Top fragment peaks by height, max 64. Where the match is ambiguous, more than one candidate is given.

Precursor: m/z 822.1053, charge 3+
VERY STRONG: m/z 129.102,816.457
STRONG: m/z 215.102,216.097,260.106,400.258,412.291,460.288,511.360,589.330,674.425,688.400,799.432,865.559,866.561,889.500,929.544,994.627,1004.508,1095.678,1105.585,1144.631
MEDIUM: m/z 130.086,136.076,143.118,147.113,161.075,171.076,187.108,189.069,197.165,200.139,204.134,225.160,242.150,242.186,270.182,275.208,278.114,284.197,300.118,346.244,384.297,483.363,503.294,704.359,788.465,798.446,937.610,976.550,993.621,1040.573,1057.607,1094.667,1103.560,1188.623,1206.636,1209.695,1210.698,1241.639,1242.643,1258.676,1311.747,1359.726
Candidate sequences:
1. KLGIVYNTSETNSQIQVENAKK - high
Elemental formula: C106H178N30O37
Calculated mass: 2463.2969 Da
Mass error: -1.2 ppm
Intensity explained: 68%
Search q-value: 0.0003
Observed mass: 2463.294 Da
Residues whose order the peaks leave open: K1-L2, G3-I4, T8-S9
Peak assignments: 147.113 (y1); 275.208 (y2); 346.244 (y3); 460.288 (y4); 589.330 (y5); 688.400 (y6); 816.457 (y7); 929.544 (y8); 1057.607 (y9); 1144.631 (y10); 1258.676 (y11); 1359.726 (y12); 242.186 (b2); 412.291 (b4); 511.360 (b5); 674.425 (b6); 788.465 (b7); 976.550 (b9); 1105.585 (b10); 1206.636 (b11); 704.359 (b13++); 129.102 (y1-H2O); 130.086 (y1-NH3); 798.446 (y7-H2O); 799.432 (y7-NH3); 1040.573 (y9-NH3); 1241.639 (y11-NH3); 1103.560 (y20-NH3++); 225.160 (b2-NH3); 1188.623 (b11-H2O); 384.297 (a4); 483.363 (a5); 200.139 (int AK); 216.097 (int NT); 242.150 (int QI); 270.182 (int GIV); 278.114 (int YN); 284.197 (int LGI); 136.076 (immonium Y); 1242.643 (y11-NH3 iso1)

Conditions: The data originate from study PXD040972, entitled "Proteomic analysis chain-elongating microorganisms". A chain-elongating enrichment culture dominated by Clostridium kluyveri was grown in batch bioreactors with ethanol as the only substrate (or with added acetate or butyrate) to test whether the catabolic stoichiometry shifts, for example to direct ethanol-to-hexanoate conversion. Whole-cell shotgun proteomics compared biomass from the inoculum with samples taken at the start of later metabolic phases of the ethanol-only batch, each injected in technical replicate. The sample: organism: Clostridium kluyveri-dominated enrichment culture; material: cell pellet; medium: mineral medium. enzyme=trypsin. Fragment spectra were generated by HCD and measured on Q Exactive.